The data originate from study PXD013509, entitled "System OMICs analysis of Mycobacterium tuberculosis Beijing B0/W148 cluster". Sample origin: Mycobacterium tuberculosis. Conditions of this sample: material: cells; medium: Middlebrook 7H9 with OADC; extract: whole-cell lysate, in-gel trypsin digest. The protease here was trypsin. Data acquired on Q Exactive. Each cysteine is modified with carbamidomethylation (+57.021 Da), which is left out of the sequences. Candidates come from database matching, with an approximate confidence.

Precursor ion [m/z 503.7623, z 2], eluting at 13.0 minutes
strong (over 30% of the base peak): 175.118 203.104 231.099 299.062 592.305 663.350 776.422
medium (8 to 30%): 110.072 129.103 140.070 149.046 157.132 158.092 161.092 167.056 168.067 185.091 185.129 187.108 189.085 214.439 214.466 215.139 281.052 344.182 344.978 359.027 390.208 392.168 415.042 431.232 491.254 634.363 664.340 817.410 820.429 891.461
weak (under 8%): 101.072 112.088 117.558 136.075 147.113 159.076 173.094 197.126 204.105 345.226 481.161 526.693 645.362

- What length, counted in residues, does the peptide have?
  10 residues long.

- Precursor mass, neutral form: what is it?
  Applying (m/z − 1.00728) × 2 yields 1005.510 Da.

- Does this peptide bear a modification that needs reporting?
  No modification to report.

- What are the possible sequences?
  {"TEIATTSGAR": "99%"}

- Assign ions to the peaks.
  y1 +R 175.118, y4 +SGA 390.208, y5 +T 491.254, y6 +T 592.305, y7 +A 663.350, y8 +I 776.422, b2 +TE 231.099, b3 +I 344.182, y1-NH3 158.092, a2 203.104, int(IA-CO) 157.132, int(TS-CO) 161.092, int(AT) 173.094, int(IA) 185.129, int(TS) 189.085, immonium R-NH3 112.088

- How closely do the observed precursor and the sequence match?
  Referenced to the computed m/z of 503.7618, the error is +1.0 ppm.

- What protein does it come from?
  Mycobacterial beta-ketoacyl-[acyl-carrier-protein] synthase III (fabH, P9WNG3), residues 2 to 11.

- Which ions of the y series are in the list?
  y1, y4, y5, y6, y7 and y8.